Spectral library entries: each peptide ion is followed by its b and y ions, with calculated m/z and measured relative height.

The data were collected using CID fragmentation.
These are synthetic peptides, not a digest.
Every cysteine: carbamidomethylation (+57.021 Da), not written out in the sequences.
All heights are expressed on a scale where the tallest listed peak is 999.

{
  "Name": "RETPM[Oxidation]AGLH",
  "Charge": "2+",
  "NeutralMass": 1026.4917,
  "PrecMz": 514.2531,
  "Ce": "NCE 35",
  "mz_array": [872.429,156.077,759.345,641.308,397.219,269.161,387.199,631.287,702.324,326.182,380.176,436.718,272.631,286.151,351.666,742.355,436.203,871.398,371.681],
  "intensity_array": [999,370,160,100,90,80,80,80,80,70,60,40,30,30,30,30,20,20,10],
  "label": ["b8","y1","b7","y6","y4","y2","b3","b5","b6","y3","b7²⁺","b8²⁺","y5²⁺","b2","b6²⁺","y7","y8²⁺","y8","y7²⁺"]
}

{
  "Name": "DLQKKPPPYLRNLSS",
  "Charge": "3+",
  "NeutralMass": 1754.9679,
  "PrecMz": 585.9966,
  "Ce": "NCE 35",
  "mz_array": [572.311,576.310,523.785,700.406,764.436,636.359,949.510,825.970,689.394,782.454,534.298,852.457,613.367,485.272,1143.616,229.118,475.259,404.240,668.890,357.177,710.420,725.912,1046.563,355.713,452.766,193.082,420.209,426.732,807.472,820.978,243.140,345.201,590.840],
  "intensity_array": [999,929,520,520,380,366,338,310,267,267,239,183,155,141,141,127,127,113,98,84,84,84,70,56,56,42,42,42,42,42,28,28,14],
  "label": ["y10²⁺","y5","y9²⁺","y12²⁺","y13²⁺","y11²⁺","y8","b14²⁺","y6","b13²⁺","b9²⁺","y7","b5","b4","y10","b2","y8²⁺","b7²⁺","b11²⁺","b3","b6","b12²⁺","y9","b6²⁺","b8²⁺","y2","y4","y7²⁺","b7","y14²⁺","b4²⁺","y6²⁺","b10²⁺"]
}

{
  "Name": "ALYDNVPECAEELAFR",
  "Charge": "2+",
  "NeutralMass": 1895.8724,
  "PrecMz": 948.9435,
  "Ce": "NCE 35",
  "mz_array": [1221.557,676.330,660.816,856.883,393.224,1320.625,322.187,506.309,577.262,635.351,764.394,835.431,995.461,1434.668,1504.662,1575.700,1262.536,1391.578],
  "intensity_array": [999,260,70,50,30,30,20,20,20,20,20,20,20,20,20,20,10,10],
  "label": ["y10","b6","y11²⁺","y14²⁺","y3","y11","y2","y4","b5","y5","y6","y7","y8","y12","b13","b14","b11","b12"]
}

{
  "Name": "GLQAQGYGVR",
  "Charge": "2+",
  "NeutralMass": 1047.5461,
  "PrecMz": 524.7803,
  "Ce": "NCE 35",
  "mz_array": [439.728,750.389,551.294,679.352,331.209,498.267,370.208,718.352,299.171,874.442,494.272,878.448,555.289,175.119,171.113,274.187,775.373,496.270],
  "intensity_array": [999,859,839,539,450,400,310,290,270,270,200,140,110,100,70,60,60,20],
  "label": ["y8²⁺","y7","y5","y6","y3","b5","b4","b7","b3","b9","y4","y8","b6","y1","b2","y2","b8","y9²⁺"]
}

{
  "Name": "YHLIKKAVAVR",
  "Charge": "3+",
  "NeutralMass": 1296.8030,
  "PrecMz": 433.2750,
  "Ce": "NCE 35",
  "mz_array": [499.348,515.330,301.130,414.214,392.247,444.293,345.224,322.216,386.264,643.425,567.877,442.806,477.300,527.298,175.119,274.187,655.393,771.520,328.200,562.353,512.819,258.169,427.766,783.488],
  "intensity_array": [999,659,619,320,300,290,230,220,200,190,170,150,130,130,50,40,40,40,30,30,20,10,10,10],
  "label": ["y9²⁺","y5","b2","b3","b6²⁺","y4","y3","y6²⁺","y7²⁺","y6","y10²⁺","y8²⁺","b8²⁺","b4","y1","y2","b5","y7","b5²⁺","b10²⁺","b9²⁺","y5²⁺","b7²⁺","b6"]
}